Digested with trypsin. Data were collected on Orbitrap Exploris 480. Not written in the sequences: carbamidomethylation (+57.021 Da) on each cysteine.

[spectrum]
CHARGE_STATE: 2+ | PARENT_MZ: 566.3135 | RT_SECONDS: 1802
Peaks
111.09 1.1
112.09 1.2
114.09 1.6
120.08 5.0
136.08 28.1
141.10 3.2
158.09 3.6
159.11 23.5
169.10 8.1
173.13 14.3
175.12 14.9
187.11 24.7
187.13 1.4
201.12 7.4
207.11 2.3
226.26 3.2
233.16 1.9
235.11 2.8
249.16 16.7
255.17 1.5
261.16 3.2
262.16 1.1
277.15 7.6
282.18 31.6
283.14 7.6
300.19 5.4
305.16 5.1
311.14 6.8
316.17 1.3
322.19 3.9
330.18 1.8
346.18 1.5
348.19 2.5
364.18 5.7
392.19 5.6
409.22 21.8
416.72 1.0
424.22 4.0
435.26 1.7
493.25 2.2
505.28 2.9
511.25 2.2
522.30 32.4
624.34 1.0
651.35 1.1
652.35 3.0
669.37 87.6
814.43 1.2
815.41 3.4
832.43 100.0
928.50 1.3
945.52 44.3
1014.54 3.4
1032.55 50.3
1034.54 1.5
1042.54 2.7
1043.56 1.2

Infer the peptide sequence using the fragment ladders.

The precursor at m/z 566.3135, charge 2+, has a neutral mass of 1130.612 Da.

Reading the y ions from the C-terminus, with water plus a proton (19.018) as the start:
y1 175.12: +156.10 = R
y2 322.19: +147.07 = F
y3 409.22: +87.03 = S
y4 522.30: +113.08 = L/I
y5 669.37: +147.07 = F
y6 832.43: +163.06 = Y
y7 945.52: +113.09 = L/I
y8 1032.55: +87.03 = S
Last y -> MH+ (whole peptide): 99.07 = V

b ladder from the N-terminus, baseline proton = 1.007:
b2 187.11: +186.10 = perhaps S + V (order unknown)
b3 300.19: +113.08 = L/I

The peptide that matches is VSLYFLSFR, with a calculated mass of 1130.612 Da. The steps do not tell L from I, so the letters chosen there are not shown by the ladders.

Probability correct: 99%
Fragment ions:
832.43 y6
669.37 y5
1032.55 y8
945.52 y7
522.30 y4
282.18 b3-18
136.08 immonium Y
187.11 b2
159.11 a2
409.22 y3
249.16 int LY-28
175.12 y1
173.13 int SL-28
169.10 b2-18
277.15 int LY
283.14 int YF-28
201.12 int SL
311.14 int YF
364.18 int SLY
392.19 y3-17
300.19 b3
305.16 y2-17
120.08 immonium F
424.22 int LYF
322.19 y2
158.09 y1-17
815.41 y6-17
1014.54 y8-18
261.16 int FL
652.35 y5-17
505.28 y4-17
235.11 int SF
348.19 int FLS
207.11 int SF-28
511.25 int SLYF
233.16 int FL-28
330.18 int FLS-18
346.18 int SLY-18
928.50 y7-17
112.09 immonium R-17
814.43 y6-18
416.72 y6^2